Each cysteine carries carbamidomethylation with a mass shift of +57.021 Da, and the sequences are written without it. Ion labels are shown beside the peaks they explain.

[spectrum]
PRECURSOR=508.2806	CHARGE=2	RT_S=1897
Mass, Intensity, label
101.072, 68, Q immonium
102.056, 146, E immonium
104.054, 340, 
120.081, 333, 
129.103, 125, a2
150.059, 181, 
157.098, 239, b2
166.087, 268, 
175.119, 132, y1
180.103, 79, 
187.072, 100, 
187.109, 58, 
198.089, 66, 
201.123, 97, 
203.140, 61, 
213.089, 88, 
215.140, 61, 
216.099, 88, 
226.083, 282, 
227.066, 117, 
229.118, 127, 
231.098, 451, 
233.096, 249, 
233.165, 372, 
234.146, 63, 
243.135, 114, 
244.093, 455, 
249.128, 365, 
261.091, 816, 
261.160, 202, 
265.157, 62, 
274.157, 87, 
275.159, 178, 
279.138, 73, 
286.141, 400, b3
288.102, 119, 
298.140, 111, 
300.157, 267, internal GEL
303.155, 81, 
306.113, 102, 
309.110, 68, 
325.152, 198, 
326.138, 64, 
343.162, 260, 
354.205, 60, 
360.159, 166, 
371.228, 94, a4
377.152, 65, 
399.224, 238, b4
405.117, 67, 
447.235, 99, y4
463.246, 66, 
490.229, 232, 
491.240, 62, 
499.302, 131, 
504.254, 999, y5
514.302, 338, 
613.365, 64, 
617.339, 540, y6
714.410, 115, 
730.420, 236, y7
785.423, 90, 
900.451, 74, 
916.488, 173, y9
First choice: VGELIGGSQR [0.99]
Modified residues: none | Theoretical neutral mass: 1014.5458 Da | Observed mass: 1014.547 Da

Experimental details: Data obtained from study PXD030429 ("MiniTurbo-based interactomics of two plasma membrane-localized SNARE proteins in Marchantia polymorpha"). The biological source of the sample is Marchantia polymorpha. Protease for the digest: trypsin. MS instrument: Q Exactive | fragmentation: HCD.